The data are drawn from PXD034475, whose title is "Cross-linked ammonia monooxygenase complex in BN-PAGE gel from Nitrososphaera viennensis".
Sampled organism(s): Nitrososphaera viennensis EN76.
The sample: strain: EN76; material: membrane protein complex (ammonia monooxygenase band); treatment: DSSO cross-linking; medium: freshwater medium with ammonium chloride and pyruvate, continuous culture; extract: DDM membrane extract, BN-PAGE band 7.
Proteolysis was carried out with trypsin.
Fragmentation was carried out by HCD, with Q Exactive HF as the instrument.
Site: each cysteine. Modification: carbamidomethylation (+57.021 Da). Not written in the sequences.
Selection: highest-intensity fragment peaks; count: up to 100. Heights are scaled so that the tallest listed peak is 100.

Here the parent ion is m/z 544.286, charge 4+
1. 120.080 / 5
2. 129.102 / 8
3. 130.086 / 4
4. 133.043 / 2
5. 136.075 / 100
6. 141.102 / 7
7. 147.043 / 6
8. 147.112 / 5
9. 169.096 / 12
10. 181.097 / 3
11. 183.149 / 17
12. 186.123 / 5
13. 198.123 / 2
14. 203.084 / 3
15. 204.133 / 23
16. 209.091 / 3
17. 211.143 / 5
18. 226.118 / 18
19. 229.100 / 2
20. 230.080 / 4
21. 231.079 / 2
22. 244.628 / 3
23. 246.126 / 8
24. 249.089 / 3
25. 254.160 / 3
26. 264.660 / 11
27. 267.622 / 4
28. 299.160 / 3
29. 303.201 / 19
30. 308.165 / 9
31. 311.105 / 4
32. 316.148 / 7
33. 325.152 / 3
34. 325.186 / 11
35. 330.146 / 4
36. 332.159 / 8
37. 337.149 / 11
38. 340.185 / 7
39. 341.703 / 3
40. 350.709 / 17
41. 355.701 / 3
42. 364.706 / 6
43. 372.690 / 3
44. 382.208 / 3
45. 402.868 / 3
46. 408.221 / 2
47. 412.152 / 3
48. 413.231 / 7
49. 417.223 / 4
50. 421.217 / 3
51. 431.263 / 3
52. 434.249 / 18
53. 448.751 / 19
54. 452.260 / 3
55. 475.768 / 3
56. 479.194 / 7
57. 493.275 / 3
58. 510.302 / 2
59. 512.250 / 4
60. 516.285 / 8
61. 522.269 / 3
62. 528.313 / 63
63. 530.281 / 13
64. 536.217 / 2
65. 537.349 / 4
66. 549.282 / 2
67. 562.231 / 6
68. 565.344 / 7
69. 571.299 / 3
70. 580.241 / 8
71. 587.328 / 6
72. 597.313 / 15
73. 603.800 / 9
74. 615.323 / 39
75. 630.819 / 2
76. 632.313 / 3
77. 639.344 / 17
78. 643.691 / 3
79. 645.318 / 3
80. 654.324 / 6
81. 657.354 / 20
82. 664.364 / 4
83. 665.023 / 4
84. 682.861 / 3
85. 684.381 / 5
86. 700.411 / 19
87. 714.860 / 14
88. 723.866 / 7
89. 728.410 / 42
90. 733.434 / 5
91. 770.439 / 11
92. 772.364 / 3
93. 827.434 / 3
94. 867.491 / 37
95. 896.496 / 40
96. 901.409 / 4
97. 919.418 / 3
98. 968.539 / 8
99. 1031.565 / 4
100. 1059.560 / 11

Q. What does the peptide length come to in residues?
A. It has 19 residues.

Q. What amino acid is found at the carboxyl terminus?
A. Residue: lysine (K).

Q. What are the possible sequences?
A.
  YPRPTLPAYM[+15.9949]TPIEPQVGK - 99%

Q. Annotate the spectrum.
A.
136.08  Imm-Y
528.31  y5
728.41  b6
896.50  b8
615.32  b5
867.49  y8
204.13  y2
657.35  y6
303.20  y3
448.75  b8²⁺
700.41  a6
226.12  internal-PQ
434.25  y8²⁺
183.15  internal-LP-CO
639.34  y6-H2O
597.31  b5-H2O
714.86  y13-H2O²⁺
530.28  b9²⁺
169.10  internal-PA
770.44  y7
264.66  y5²⁺
1059.56  b9
325.19  internal-PQV
603.80  b10²⁺
308.17  b5²⁺
968.54  y9
580.24  internal-PAYM[+15.9949]T
129.10  y1-H2O
332.16  internal-PAY
141.10  internal-PA-CO
413.23  b7²⁺
565.34  internal-PRPTL
723.87  y13²⁺
479.19  internal-PAYM[+15.9949]
340.19  internal-PIE
654.32  b11²⁺
364.71  b6²⁺
587.33  a5
211.14  internal-LP
147.11  y1
186.12  y2-H2O
311.11  internal-YM[+15.9949]
1031.57  a9
664.36  internal-PIEPQV
130.09  y1-NH3
417.22  b3
254.16  internal-PR
645.32  b11-H2O²⁺
431.26  y4
299.16  b5-H2O²⁺
452.26  internal-PRPT
355.70  b6-H2O²⁺
475.77  y9-H2O²⁺
382.21  internal-PQVG
249.09  internal-M[+15.9949]T
412.15  internal-YM[+15.9949]T
630.82  y11-H2O²⁺
549.28  y10-H2O²⁺
198.12  internal-PQ-CO
231.08  internal-M[+15.9949]T-H2O

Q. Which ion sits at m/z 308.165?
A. m/z 308.165 corresponds to b5²⁺, i.e. the first 5 residues (YPRPT), charge 2+.

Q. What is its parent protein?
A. Ammonia-monooxygenase subunit A (amoA, F4N9Y5), residues 156 to 174.

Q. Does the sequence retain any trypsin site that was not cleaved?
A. No missed sites.

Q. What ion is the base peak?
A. The peak at m/z 136.075 is Imm-Y: the immonium ion of tyrosine.